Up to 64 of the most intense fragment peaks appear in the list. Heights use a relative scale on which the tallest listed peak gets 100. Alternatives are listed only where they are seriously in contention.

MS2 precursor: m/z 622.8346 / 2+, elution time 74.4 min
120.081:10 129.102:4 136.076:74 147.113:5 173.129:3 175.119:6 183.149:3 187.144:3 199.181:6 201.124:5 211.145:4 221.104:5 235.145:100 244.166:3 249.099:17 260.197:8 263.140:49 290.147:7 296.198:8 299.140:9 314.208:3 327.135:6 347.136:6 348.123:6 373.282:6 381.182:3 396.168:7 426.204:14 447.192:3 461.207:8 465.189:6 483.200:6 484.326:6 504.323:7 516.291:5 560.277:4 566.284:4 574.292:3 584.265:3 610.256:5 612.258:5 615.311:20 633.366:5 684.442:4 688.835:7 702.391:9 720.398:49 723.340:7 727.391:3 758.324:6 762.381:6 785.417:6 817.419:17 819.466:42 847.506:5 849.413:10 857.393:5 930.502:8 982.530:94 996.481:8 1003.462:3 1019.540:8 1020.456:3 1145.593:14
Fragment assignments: y1 (147.113), y2 (260.197), y3 (373.282), y4 (504.323), y5 (633.366), y6 (720.398), y7 (819.466), y8 (982.530), y9 (1145.593), b2 (263.140), b3 (426.204), y1-H2O (129.102), y6-H2O (702.391), b6-H2O (723.340), a2 (235.145), int YY-CO (299.140), int YY (327.135), int SEM (348.123), int VSEM (447.192), int SEMI (461.207), Imm-Y (136.076)
Putative IDs: {"VYYVSEMILK": "99%"}
Theoretical neutral mass: 1243.6522 Da
Error: +1.9 ppm
Backbone bonds with an ion: 9 of 9
Observed mass: 1243.655 Da

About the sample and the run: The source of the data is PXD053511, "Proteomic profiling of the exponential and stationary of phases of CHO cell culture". Taxonomy: Cricetulus griseus. Sample conditions: strain: CHO-K1GS (non-antibody producing); material: cell pellet; medium: CD FortiCHO with 4 mM L-glutamine; treatment: cycloheximide before harvest; dose: 100 µg/ml for 5 min; time: 96 h (exponential phase). Digested with trypsin. Setup: Orbitrap Eclipse, HCD.